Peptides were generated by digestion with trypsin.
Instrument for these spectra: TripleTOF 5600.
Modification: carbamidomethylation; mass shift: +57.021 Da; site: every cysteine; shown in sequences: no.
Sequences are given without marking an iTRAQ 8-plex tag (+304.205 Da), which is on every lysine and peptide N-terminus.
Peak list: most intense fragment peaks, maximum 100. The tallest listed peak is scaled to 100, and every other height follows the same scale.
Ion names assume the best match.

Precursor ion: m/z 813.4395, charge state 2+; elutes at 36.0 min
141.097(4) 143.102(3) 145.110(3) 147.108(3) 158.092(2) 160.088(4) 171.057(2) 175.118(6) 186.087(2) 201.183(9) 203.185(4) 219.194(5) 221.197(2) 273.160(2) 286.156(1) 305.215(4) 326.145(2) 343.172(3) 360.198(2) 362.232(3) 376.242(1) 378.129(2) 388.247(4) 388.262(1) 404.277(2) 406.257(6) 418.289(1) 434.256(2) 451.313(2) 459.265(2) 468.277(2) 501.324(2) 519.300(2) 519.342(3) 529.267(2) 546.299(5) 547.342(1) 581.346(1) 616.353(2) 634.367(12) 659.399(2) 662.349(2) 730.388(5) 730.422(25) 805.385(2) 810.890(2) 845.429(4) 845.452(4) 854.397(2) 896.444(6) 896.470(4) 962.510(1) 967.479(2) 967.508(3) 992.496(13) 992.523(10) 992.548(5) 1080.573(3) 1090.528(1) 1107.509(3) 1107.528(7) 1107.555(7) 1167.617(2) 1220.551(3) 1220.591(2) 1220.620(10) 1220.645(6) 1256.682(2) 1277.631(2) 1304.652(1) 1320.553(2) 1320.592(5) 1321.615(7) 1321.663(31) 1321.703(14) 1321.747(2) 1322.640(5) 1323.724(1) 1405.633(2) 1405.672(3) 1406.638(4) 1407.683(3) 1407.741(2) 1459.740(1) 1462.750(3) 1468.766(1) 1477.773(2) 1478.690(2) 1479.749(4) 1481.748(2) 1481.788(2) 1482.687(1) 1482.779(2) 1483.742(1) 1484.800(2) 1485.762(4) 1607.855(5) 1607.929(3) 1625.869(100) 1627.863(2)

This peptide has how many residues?
12 residues long.

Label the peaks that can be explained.
y1 175.118 | y3 360.198 | y4 459.265 | y5 546.299 | y7 730.422 | y8 845.452 | y9 992.523 | y10 1107.555 | y11 1220.620 | b1 406.257 | b2 519.342 | b3 634.367 | b5 896.470 | b6 967.508 | b7 1080.573 | b8 1167.617 | b10 1323.724 | y1-NH3 158.092 | y2-NH3 286.156 | y3-NH3 343.172 | y5-NH3 529.267 | y10-NH3 1090.528 | b2-H2O 501.324 | b3-H2O 616.353 | prec 1625.869 | internal DFD 378.129

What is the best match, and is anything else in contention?
1) TLDFDALSVGQR: 0.99

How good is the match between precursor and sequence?
The calculated m/z is 813.4436, so the error is -5.1 ppm.